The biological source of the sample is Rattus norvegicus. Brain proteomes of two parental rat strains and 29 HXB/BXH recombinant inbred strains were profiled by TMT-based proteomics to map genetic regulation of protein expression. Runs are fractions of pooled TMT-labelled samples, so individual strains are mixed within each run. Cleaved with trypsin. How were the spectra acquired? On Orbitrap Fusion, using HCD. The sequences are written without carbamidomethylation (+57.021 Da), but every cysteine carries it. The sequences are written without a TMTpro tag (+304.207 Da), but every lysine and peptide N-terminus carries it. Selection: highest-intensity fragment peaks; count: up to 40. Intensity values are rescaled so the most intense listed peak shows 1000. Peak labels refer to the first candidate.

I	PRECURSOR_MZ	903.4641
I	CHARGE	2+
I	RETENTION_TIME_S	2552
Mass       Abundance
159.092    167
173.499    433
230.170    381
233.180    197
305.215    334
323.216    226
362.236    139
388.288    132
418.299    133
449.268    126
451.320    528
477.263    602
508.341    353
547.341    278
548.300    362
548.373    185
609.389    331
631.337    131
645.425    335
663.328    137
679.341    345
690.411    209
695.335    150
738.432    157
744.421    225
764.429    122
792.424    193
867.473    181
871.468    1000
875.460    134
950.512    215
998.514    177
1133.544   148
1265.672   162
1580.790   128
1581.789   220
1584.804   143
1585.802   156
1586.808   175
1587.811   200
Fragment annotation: y1 +K at 451.320 | y2 +G at 508.341 | y3 +T at 609.389 | y4 +E at 738.432 | y5 +E at 867.473 | b1 +G at 362.236 | b2 +D at 477.263 | b3 +A at 548.300 | b4 +M at 679.341 | b5 +I at 792.424 | y6-CH4SO at 950.512 | y9-CH4SO at 1265.672 | b6-CH4SO at 875.460 | b8-CH4SO at 1133.544 | a2 at 449.268 | a5 at 764.429 | parent-CH4SO 2+ at 871.468 | whole tag at 305.215
Match: GDAMIM(+15.99)EETGK, 80% or GDAM(+15.99)IMEETGK, 20%
From protein: Proliferation-associated protein 2G4 (Pa2g4, Q6AYD3)
Protein positions: 52-62
Protein's organism: Rattus norvegicus
Precursor neutral mass: 1804.914 Da